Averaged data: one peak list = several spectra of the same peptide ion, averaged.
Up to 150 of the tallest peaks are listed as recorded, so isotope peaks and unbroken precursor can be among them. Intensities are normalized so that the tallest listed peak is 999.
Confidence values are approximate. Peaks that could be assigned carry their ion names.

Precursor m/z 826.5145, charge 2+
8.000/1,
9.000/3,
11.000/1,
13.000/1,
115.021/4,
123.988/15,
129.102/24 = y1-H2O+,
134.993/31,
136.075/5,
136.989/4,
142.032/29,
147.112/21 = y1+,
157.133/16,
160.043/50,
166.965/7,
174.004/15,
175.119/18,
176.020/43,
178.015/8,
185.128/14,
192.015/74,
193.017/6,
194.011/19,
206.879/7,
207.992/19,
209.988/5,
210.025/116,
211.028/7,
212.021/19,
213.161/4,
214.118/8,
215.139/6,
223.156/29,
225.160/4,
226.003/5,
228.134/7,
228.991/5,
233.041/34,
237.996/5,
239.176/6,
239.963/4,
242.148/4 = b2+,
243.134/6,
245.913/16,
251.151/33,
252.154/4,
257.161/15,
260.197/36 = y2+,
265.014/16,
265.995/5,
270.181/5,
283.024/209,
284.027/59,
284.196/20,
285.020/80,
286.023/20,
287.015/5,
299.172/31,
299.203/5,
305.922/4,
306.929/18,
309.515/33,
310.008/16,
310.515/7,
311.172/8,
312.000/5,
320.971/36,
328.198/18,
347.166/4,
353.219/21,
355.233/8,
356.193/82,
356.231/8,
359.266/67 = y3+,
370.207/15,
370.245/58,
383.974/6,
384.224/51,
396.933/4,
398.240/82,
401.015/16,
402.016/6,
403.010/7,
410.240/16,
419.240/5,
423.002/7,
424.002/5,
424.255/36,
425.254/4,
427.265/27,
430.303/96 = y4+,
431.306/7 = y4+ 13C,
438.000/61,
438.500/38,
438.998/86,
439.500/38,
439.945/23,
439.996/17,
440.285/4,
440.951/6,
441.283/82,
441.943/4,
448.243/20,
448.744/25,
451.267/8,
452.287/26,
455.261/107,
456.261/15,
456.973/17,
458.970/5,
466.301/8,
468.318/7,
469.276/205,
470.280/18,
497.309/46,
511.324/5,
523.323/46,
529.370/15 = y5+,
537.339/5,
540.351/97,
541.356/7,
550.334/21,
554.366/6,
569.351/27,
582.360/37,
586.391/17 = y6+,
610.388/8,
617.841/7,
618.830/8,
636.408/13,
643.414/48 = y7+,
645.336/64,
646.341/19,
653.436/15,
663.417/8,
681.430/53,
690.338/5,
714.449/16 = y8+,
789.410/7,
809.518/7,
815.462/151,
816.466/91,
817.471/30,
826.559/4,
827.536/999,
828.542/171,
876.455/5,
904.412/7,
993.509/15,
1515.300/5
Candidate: LQERVAKLAGGVAVIK, 0.90
PTMs: none
Chemical formula: C74H134N22O20
Calculated monoisotopic mass: 1651.0145 Da
Organism: Escherichia coli
Order taken from the database: L1-Q2, E3-L8

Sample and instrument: The material is from Escherichia coli. Fragmentation type: HCD.